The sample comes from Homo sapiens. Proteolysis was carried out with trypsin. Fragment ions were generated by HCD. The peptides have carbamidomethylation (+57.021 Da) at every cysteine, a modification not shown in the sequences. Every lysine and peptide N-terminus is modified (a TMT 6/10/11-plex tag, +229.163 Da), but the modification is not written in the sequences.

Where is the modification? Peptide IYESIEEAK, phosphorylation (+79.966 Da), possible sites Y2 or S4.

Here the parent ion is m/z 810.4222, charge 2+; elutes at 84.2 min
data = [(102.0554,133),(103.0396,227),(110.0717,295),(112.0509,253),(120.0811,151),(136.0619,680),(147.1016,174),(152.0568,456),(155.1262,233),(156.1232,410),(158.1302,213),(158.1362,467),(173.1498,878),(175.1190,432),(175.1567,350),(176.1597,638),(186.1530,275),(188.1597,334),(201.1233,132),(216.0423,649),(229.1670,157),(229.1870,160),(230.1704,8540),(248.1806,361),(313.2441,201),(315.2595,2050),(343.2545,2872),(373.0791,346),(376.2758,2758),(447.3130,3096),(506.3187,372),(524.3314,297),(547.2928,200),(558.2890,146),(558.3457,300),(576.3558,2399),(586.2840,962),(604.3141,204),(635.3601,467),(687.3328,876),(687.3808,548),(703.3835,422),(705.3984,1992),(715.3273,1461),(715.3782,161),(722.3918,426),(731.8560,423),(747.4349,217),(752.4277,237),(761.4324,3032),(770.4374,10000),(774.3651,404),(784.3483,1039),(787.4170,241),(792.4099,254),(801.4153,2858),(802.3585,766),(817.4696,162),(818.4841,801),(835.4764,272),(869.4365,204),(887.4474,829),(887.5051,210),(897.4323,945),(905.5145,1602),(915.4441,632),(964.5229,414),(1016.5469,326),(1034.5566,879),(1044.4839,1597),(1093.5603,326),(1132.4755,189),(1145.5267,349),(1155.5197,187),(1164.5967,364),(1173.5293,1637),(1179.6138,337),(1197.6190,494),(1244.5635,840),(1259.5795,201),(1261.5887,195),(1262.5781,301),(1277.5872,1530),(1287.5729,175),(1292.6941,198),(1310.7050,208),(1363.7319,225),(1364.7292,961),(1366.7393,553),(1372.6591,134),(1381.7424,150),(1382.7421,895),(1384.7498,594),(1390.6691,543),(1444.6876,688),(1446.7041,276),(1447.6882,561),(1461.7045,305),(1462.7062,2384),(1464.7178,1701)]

Localization to Y2 is in line with b2 at 586.2840, b3 at 715.3273 and y6 at 905.5145; localization to S4 is not. Y2 is the modified position, so the peptide reads IY(+79.97)ESIEEAK.

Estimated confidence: 0.99
Matched peaks: {"y1 +K": 376.2758, "y2 +A": 447.3130, "y3 +E": 576.3558, "y4 +E": 705.3984, "y5 +I": 818.4841, "y6 +S": 905.5145, "y7 +E": 1034.5566, "y8 +Y(+79.97)": 1277.5872, "b1 +I": 343.2545, "b2 +Y(+79.97)": 586.2840, "b3 +E": 715.3273, "b4 +S": 802.3585, "b5 +I": 915.4441, "b6 +E": 1044.4839, "b7 +E": 1173.5293, "b8 +A": 1244.5635, "y3-H2O": 558.3457, "y6-H2O": 887.5051, "y7-H2O": 1016.5469, "y8-H2O": 1259.5795, "b4-H2O": 784.3483, "b5-H2O": 897.4323, "b7-H2O": 1155.5197, "a1": 315.2595, "a2": 558.2890, "a3": 687.3328, "a4": 774.3651, "a5": 887.4474, "a7": 1145.5267, "precursor-H3PO4++": 761.4324, "precursor-H2O++": 801.4153, "internal-SI": 201.1233, "internal-Y(+79.97)E": 373.0791, "imm. E": 102.0554, "imm. Y(ph)": 216.0423, "intact tag": 230.1704}